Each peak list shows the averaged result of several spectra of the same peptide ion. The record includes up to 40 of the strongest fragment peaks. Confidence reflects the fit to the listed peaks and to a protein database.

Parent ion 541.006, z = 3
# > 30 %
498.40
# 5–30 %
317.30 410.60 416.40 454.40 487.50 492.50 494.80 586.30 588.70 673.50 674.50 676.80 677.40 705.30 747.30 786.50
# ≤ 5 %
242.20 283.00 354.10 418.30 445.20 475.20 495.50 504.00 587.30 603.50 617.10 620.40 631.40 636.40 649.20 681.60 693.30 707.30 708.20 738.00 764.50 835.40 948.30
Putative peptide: GAPAIAIVAALSVAVGLK [0.99]
Modified residues: none; Share of listed intensity explained: 31%; Backbone bonds with an ion: 9 of 17; Source protein: Methylthioribose-1-phosphate isomerase (mri1, O60185); Location: 47-64; Taxon: Schizosaccharomyces pombe
Annotation: 317.30 [y3] | 416.40 [y4] | 418.30 [b10^2+] | 487.50 [y5] | 586.30 [y6] | 587.30 [y6 isotope] | 603.50 [b14^2+] | 673.50 [y7] | 674.50 [y7 isotope] | 681.60 [b16^2+] | 747.30 [y16^2+] | 764.50 [b9] | 786.50 [y8]

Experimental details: Derived from Schizosaccharomyces pombe. Tandem mass spectra were obtained by CID. Fragment m/z values are accurate only to about 0.5.